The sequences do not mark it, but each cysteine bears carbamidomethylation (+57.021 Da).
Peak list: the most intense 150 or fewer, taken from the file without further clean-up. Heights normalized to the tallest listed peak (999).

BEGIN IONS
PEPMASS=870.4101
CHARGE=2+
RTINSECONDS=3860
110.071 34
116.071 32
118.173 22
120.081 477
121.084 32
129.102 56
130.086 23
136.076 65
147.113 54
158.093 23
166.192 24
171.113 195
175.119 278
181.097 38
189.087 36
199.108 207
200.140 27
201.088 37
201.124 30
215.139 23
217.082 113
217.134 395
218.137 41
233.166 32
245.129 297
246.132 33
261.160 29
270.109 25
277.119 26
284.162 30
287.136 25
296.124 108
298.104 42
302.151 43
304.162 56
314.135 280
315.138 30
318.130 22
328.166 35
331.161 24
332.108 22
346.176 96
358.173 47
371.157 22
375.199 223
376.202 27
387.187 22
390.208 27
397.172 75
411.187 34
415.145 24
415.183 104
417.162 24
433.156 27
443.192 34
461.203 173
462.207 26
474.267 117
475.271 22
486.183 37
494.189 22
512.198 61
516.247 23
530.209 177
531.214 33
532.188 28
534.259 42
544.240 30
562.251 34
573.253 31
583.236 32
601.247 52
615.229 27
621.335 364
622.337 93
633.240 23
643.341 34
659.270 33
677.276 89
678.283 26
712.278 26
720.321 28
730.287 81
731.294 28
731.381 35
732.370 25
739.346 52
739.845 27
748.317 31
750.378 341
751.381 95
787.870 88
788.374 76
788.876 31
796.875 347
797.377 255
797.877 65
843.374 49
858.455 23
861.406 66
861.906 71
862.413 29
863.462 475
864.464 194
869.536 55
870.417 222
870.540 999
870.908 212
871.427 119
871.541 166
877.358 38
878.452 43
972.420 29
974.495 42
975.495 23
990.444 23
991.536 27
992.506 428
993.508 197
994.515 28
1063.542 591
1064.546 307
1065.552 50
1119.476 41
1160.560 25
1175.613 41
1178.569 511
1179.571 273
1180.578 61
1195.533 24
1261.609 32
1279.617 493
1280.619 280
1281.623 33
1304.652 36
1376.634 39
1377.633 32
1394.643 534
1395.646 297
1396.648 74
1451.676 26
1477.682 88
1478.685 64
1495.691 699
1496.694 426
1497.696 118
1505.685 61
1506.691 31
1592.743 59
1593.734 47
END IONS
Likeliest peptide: FPTDTDAELEFVAER (almost certain, 99%)
Modified residues: none | Molecular formula: C77H114N18O28 | Explained intensity: 79% | Backbone bonds with an ion: 14 of 14 | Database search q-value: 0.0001 | Observed mass: 1738.806 Da | Stretches of unproven order: none
Peak assignments: 1495.69 (y13); 1063.54 (y9); 1394.64 (y12); 1178.57 (y10); 1279.62 (y11); 120.08 (F immonium); 863.46 (y7); 992.51 (y8); 1496.69 (y13 isotope); 217.13 (a2); 621.34 (y5); 796.88 (y14++); 750.38 (y6); 1064.55 (y9 isotope); 1395.65 (y12 isotope); 245.13 (b2); 314.14 (int. PTD); 1280.62 (y11 isotope); 175.12 (y1); 1179.57 (y10 isotope); 797.38 (y14++ isotope); 375.20 (y3); 199.11 (int. PT); 993.51 (y8 isotope); 171.11 (int. VA); 864.46 (y7 isotope); 530.21 (int. PTDTD); 461.20 (b4); 1497.70 (y13 2nd isotope); 474.27 (y4); 217.08 (int. TD); 296.12 (int. PTD-H2O); 415.18 (int. PTDT); 346.18 (b3); 751.38 (y6 isotope); 622.34 (y5 isotope); 677.28 (b6); 787.87 (y14-H2O++); 1477.68 (y13-H2O); 788.37 (y14-H2O++ isotope); 1396.65 (y12 2nd isotope); 861.91 (precursor-H2O++ isotope); 861.41 (precursor-H2O++); 797.88 (y14++ 2nd isotope); 1478.69 (y13-H2O isotope); 1180.58 (y10 2nd isotope); 1592.74 (y14); 304.16 (y2); 739.35 (y13-H2O++); 601.25 (int. PTDTDA); 1065.55 (y9 2nd isotope); 1593.73 (y14 isotope); 358.17 (y3-NH3); 974.50 (y8-H2O); 534.26 (a5); 1119.48 (b10); 218.14 (a2 isotope); 1376.63 (y12-H2O); 877.36 (b8); 181.10 (int. PT-H2O); 201.09 (int. AE); 189.09 (int. TD-CO); 328.17 (b3-H2O); 443.19 (b4-H2O); 562.25 (b5); 246.13 (b2 isotope); 1281.62 (y11 2nd isotope); 531.21 (int. PTDTD isotope); 659.27 (b6-H2O); 1261.61 (y11-H2O); 121.08 (F immonium isotope); 1377.63 (y12-H2O isotope); 788.88 (y14-H2O++ 2nd isotope); 748.32 (b7); 315.14 (int. PTD isotope); 544.24 (b5-H2O); 862.41 (precursor-H2O++ 2nd isotope); 720.32 (a7); 994.52 (y8 2nd isotope); 739.85 (y13-H2O++ isotope); 433.16 (int. TDTD); 376.20 (y3 isotope); 678.28 (b6 isotope); 462.21 (b4 isotope); 277.12 (int. EF); 1160.56 (y10-H2O); 732.37 (y6-H2O); 287.14 (y2-NH3); 417.16 (int. TDAE); 158.09 (y1-NH3); 990.44 (b9); 975.50 (y8-H2O isotope); 318.13 (int. TDT); 332.11 (int. DTD); 475.27 (y4 isotope)

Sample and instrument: The proteins were cleaved with trypsin. Instrument: Orbitrap Exploris 480 (fragmentation by HCD).